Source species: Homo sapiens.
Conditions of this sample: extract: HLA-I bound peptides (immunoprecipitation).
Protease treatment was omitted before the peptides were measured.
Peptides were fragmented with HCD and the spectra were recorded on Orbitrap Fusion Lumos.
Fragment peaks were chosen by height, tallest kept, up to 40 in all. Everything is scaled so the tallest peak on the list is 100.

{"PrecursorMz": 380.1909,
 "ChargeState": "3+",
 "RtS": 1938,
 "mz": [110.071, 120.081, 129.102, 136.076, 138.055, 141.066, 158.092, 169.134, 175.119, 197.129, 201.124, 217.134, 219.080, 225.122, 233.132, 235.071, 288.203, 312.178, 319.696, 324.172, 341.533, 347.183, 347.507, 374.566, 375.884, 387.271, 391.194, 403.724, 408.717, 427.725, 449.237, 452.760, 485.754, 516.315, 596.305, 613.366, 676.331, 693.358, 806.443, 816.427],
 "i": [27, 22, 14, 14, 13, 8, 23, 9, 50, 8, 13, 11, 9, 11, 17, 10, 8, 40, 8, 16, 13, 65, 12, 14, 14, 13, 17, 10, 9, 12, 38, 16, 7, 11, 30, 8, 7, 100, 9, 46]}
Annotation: y(1) +R = 175.119, y(2) +H = 312.178, y(3) +H = 449.237, y(3)(2+) = 225.122, y(4) +F = 596.305, y(5) +P = 693.358, y(5)(2+) = 347.183, y(6) +L = 806.443, y(6)(2+) = 403.724, y(5)-17 = 676.331, a(2) = 158.092, AM[+15.9949] internal = 219.080, immonium H = 110.071, immonium F = 120.081
Assignment: NAM[+15.9949]LPFHHR
Est. probability: 99%
Elemental formula: C50H75N17O12S
Calculated monoisotopic mass: 1137.5502 Da
Precursor mass error: +0.6 ppm
Bonds covered: 6 of 8
Source protein: N-acetylglucosamine-6-phosphate deacetylase (AMDHD2, Q9Y303)
Organism: Homo sapiens
Residues the ladder does not order: N1-M3